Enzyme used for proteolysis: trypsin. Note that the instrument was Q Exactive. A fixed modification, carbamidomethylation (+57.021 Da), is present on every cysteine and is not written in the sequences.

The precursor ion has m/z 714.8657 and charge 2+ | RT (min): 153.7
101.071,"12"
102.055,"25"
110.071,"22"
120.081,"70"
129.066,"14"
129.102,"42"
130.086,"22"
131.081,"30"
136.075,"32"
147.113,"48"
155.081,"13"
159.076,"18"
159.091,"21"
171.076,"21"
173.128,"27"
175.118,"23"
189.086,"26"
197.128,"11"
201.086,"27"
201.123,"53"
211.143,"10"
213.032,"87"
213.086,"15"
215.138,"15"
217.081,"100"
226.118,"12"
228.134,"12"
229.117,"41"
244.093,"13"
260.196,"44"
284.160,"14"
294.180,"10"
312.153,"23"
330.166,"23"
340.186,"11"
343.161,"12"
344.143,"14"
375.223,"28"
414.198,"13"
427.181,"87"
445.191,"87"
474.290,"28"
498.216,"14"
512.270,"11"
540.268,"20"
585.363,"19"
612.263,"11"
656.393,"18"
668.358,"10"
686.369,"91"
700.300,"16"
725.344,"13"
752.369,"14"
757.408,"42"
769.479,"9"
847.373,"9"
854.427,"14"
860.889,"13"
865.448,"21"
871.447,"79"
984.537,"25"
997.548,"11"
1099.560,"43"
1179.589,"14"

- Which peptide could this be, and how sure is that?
  1. TDIDINAPDVDIK (confident, 99%)

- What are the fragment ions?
    147.113 y1
  260.196 y2
  375.223 y3
  474.290 y4
  686.369 y6
  757.408 y7
  871.447 y8
  984.537 y9
  1099.560 y10
  217.081 b2
  330.166 b3
  445.191 b4
  129.102 y1-18
  130.086 y1-17
  668.358 y6-18
  854.427 y8-17
  312.153 b3-18
  427.181 b4-18
  540.268 b5-18
  725.344 b7-18
  189.086 a2
  201.123 internal DI-28
  213.086 internal PD
  228.134 internal IN
  229.117 internal DI
  343.161 internal DIN
  344.143 internal DID
  414.198 internal DINA